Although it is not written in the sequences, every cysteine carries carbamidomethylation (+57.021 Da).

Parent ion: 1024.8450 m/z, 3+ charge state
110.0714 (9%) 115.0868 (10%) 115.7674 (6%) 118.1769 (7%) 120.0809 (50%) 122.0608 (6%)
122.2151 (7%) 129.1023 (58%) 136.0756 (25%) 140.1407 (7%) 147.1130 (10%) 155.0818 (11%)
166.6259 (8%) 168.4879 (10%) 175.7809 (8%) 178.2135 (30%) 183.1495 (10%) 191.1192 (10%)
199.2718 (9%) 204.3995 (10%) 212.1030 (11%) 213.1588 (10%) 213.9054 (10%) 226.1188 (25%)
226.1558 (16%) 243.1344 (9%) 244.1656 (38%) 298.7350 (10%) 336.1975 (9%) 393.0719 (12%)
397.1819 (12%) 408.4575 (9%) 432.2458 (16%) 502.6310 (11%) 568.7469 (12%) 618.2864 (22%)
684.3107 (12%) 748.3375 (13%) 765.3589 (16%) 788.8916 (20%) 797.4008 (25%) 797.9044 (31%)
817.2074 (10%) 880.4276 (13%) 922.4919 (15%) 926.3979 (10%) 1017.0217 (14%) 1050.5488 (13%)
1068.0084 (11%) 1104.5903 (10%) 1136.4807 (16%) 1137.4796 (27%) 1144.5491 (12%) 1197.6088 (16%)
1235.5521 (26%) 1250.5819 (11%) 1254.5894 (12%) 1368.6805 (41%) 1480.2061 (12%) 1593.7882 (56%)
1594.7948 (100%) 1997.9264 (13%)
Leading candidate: no confident match
Observed mass: 3071.513 Da

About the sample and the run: Sample organism: Borreliella burgdorferi. Experimental condition: run type: fraction series; strain: B31-5A4; extract: total proteome, high pH reversed-phase fractionation; fraction: fraction 13.